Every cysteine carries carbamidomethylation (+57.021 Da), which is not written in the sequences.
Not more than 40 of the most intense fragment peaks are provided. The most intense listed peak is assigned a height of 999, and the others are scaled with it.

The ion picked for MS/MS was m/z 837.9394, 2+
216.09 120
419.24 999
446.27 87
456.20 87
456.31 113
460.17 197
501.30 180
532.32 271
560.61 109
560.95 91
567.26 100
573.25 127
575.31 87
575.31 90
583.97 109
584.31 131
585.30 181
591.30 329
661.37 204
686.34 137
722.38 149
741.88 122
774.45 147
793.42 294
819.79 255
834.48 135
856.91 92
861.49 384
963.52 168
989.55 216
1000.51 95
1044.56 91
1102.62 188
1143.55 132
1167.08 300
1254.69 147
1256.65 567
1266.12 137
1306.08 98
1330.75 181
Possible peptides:
- NTEDLLQSLEIPFR [99%]
PTMs: none
Molecular formula: C74H119N19O25
Calculated mass: 1673.8625 Da
Precursor error: +1.1 ppm
Intensity explained: 51%
Bond coverage: 10 of 13
Protein: Serine--tRNA ligase (serS, A0A1N5SXE7)
Observed mass: 1673.864 Da
Order not fixed by the main ion series: N1-T2, P12-R14
Peak annotations:
216.09	b_2
419.24	y_3
460.17	b_4
532.32	y_4
573.25	b_5
661.37	y_5
686.34	b_6
774.45	y_6
861.49	y_7
989.55	y_8
1102.62	y_9
1143.55	b_10
1256.65	b_11
1330.75	y_11

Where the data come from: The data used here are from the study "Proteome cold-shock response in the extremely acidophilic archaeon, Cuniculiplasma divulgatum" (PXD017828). The sample analysed here came from Cuniculiplasma divulgatum. The sample: strain: S5 (JCM 30642T); material: cells; medium: modified DSMZ medium 88. Digestion enzyme: trypsin.